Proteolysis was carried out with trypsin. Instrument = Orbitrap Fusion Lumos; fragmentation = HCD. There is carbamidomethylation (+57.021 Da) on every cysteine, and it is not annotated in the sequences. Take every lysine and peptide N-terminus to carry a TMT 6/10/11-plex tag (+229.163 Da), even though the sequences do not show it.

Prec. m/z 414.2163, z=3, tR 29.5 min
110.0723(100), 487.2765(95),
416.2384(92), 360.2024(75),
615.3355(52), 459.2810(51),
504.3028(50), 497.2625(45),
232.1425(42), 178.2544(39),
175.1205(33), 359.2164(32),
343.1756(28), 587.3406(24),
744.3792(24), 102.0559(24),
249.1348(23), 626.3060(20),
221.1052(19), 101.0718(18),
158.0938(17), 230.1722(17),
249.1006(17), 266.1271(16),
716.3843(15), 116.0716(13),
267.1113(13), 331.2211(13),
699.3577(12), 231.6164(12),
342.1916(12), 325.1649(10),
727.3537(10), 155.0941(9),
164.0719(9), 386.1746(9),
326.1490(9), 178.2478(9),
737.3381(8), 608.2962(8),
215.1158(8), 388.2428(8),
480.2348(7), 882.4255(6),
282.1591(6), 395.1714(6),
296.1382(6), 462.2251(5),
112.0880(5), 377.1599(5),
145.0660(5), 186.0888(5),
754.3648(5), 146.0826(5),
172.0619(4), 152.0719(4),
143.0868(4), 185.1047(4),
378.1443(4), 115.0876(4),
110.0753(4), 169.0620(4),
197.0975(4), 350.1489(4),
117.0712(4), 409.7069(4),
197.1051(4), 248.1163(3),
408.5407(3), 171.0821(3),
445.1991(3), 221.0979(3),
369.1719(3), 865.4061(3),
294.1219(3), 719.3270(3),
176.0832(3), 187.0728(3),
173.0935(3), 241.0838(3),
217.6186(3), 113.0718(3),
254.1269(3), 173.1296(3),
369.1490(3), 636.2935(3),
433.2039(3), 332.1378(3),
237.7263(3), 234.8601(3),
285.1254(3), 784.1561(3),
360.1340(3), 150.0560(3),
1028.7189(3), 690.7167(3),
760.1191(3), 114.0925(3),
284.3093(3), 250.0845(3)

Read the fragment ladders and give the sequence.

The precursor at m/z 414.2163, charge 3+, has a neutral mass of 1239.627 Da.

The y-ion series, read from the C-terminus, with a start of 19.018 (water plus a proton):
y1 175.1205: +156.1027 = R
y2 232.1425: +57.0220 = G
y3 360.2024: +128.0599 = Q
y4 497.2625: +137.0601 = H
y5 626.3060: +129.0435 = E
y6 754.3648: +128.0588 = Q
y 882.4255: +128.0607 = possibly Q, or A + G
Intact peptide (MH+) less the final y ion: 358.21 = E with the terminal +229.16

b series, read from the N-terminus, starting from a proton (1.007):
b1 359.2164: +358.2091 = E with the terminal +229.16
b2 416.2384: +57.0220 = G
b3 487.2765: +71.0381 = A
b4 615.3355: +128.0590 = Q
b5 744.3792: +129.0437 = E

The matching sequence is EGAQEHQGR, which has a calculated mass of 1239.616 Da.

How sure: 99%
Annotation:
ion	m/z
y1	175.1205
y2	232.1425
y3	360.2024
y4	497.2625
y4^2	249.1348
y5	626.3060
y6	754.3648
y8	882.4255
b1	359.2164
b2	416.2384
b3	487.2765
b4	615.3355
b5	744.3792
y1-NH3	158.0938
y2-NH3	215.1158
y3-H2O	342.1916
y3-NH3	343.1756
y4-NH3	480.2348
y5-H2O	608.2962
y6-NH3	737.3381
y6-NH3^2	369.1719
y8-NH3	865.4061
y8-NH3^2	433.2039
b5-NH3	727.3537
a1	331.2211
a2	388.2428
a3	459.2810
a4	587.3406
a5	716.3843
p-NH3^3	408.5407
int. QG	186.0888
int. EH-H2O	249.1006
int. HQ	266.1271
int. EH	267.1113
int. QEH-H2O	377.1599
int. QEH	395.1714
immonium Q	101.0718
immonium E	102.0559
immonium H	110.0723
immonium R-NH3	112.0880
intact tag	230.1722